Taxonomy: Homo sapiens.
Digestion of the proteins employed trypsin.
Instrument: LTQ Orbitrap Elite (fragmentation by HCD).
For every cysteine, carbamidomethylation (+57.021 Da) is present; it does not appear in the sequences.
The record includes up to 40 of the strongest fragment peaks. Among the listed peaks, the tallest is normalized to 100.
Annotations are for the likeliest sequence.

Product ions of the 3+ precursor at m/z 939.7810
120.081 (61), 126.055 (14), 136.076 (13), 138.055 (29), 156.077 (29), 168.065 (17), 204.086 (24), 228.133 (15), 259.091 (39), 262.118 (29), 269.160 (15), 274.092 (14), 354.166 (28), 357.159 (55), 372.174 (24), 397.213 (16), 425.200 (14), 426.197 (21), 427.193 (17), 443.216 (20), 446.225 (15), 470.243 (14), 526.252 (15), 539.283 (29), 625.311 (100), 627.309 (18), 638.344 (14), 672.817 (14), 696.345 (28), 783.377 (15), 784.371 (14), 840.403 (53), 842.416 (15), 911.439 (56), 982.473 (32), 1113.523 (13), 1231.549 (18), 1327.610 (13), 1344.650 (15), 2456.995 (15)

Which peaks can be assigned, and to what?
{"156.08": "y1", "269.16": "y2", "397.21": "y3", "625.31": "y5", "696.35": "y6", "783.38": "y7", "840.40": "y8", "911.44": "y9", "982.47": "y10", "1113.52": "y11", "259.09": "b2", "372.17": "b3", "443.22": "b4", "1231.55": "b11", "1344.65": "b12", "842.42": "y16-NH3 2+", "354.17": "b3-H2O", "425.20": "b4-H2O", "526.25": "b5-H2O", "1327.61": "b12-NH3", "228.13": "int NI", "262.12": "int FN", "357.16": "int PMQ", "426.20": "int PVDN", "470.24": "int PMQL", "539.28": "int PVDNI", "120.08": "imm(F)"}

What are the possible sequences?
- EELATFDPVDNIVFNMAAGSAPMQLH [99%]

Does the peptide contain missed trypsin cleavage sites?
No.

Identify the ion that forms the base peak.
m/z 625.311 is y5: the last 5 residues (PMQLH), charge 1+.

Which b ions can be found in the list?
b2, b3, b4, b11 and b12.

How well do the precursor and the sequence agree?
A theoretical m/z of 939.7789 puts the error at +2.2 ppm.